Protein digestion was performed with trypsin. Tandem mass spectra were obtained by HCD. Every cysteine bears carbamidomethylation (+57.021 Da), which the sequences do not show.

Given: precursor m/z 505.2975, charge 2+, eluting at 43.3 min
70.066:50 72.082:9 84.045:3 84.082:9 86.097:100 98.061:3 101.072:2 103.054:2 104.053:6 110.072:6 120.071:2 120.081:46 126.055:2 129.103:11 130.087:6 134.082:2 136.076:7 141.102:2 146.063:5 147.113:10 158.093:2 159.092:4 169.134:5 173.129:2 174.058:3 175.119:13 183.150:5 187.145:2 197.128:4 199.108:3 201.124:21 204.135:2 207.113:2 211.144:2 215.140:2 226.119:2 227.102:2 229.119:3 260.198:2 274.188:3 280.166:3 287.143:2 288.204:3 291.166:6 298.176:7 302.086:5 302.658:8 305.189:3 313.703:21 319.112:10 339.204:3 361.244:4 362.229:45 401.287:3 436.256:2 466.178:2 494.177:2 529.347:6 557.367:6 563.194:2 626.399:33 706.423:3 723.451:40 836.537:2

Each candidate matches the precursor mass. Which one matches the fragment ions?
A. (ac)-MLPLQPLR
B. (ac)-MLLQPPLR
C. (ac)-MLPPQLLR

C; (ac)-MLPPQLLR. In terms of matched b and y ions, the counts are 9 for A, 7 for B and 11 for C.

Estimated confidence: almost certain
Fragment ions:
70.066	imm. P
84.045	imm. Q-NH3
86.097	imm. L/I
101.072	imm. Q
104.053	imm. M
146.063	a1
158.093	y1-NH3
174.058	b1
175.119	y1
183.150	int. LP-CO
211.144	int. LP
226.119	int. PQ
287.143	b2
288.204	y2
305.189	y5-NH3²⁺
313.703	y5²⁺
339.204	int. PQL
362.229	y6²⁺
401.287	y3
436.256	int. LPPQ
529.347	y4
626.399	y5
706.423	y6-NH3
723.451	y6
836.537	y7